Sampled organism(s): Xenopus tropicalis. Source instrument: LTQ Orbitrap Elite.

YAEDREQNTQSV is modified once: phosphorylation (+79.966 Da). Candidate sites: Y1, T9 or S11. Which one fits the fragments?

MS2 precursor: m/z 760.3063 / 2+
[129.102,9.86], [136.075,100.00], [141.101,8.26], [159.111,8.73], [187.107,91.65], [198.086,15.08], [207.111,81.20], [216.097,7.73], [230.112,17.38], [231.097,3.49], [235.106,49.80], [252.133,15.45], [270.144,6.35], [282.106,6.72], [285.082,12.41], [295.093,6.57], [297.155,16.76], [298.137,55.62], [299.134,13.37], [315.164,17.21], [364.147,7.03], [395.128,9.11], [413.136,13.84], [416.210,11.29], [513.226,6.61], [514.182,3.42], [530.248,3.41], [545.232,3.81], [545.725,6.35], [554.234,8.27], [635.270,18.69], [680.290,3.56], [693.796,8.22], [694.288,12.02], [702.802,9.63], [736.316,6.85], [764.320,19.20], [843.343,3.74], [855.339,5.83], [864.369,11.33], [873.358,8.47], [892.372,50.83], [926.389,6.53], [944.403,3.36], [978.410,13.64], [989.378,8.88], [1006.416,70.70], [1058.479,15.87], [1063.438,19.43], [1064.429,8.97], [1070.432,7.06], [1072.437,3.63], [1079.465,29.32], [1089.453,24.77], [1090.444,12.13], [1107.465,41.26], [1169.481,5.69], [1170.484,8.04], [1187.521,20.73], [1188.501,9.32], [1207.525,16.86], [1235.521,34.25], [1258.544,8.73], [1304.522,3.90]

The modified residue is S11: YAEDREQNTQS[Phospho]V. The assignment to S11 agrees with y3 at 413.136, b9 at 1107.465 and b10 at 1235.521, while the assignment to T9 does not. The evidence from b2 at 235.106, b7 at 892.372 and b8 at 1006.416 fits S11 and not Y1.

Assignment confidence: 0.99
Peak annotations: {"136.075": "imm(Y)", "187.107": "y2-H3PO4", "207.111": "a2", "1006.416": "b8", "892.372": "b7", "235.106": "b2", "1107.465": "b9", "1235.521": "b10", "1079.465": "a9", "1089.453": "b9-H2O", "1187.521": "y10-H3PO4", "764.320": "b6", "635.270": "b5", "230.112": "internal TQ", "315.164": "y3-H3PO4", "1207.525": "a10", "1058.479": "y9-H3PO4", "198.086": "internal NT-H2O", "413.136": "y3", "978.410": "a8", "285.082": "y2", "1090.444": "b9-NH3", "864.369": "a7", "416.210": "y4-H3PO4", "395.128": "y3-H2O", "989.378": "b8-NH3", "1258.544": "y11-H3PO4", "554.234": "b9++", "216.097": "internal NT", "364.147": "b3", "736.316": "a6", "545.725": "b9-NH3++", "545.232": "b9-H2O++", "514.182": "y4", "530.248": "y5-H3PO4"}